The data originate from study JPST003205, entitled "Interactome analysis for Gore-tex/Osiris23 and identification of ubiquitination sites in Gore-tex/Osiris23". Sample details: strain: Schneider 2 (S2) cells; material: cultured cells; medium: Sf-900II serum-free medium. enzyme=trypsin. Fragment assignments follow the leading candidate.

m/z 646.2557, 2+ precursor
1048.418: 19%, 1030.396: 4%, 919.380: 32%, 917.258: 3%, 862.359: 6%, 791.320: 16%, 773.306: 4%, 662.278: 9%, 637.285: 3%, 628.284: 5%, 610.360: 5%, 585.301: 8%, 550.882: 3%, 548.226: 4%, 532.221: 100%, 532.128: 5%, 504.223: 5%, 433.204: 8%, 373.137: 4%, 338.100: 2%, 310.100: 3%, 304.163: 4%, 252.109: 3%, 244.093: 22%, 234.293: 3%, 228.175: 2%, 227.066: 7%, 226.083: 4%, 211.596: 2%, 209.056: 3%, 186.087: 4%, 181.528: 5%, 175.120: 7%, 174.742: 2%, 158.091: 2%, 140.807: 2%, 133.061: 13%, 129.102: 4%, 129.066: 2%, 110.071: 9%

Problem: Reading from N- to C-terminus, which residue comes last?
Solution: R, arginine.

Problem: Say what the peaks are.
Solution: y1 = 175.120; y2 = 304.163; y3 = 433.204; y5 = 662.278; y6 = 791.320; y7 = 862.359; y8 = 919.380; y9 = 1048.418; b2 = 244.093; b3 = 373.137; y1-NH3 = 158.091; y6-H2O = 773.306; b2-H2O = 226.083; b2-NH3 = 227.066; int(GA) = 129.066

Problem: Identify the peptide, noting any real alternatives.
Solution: DQEGAENDEER
Reliability: 99%

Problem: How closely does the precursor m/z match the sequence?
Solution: Against the calculated m/z of 646.2553, the error is +0.6 ppm.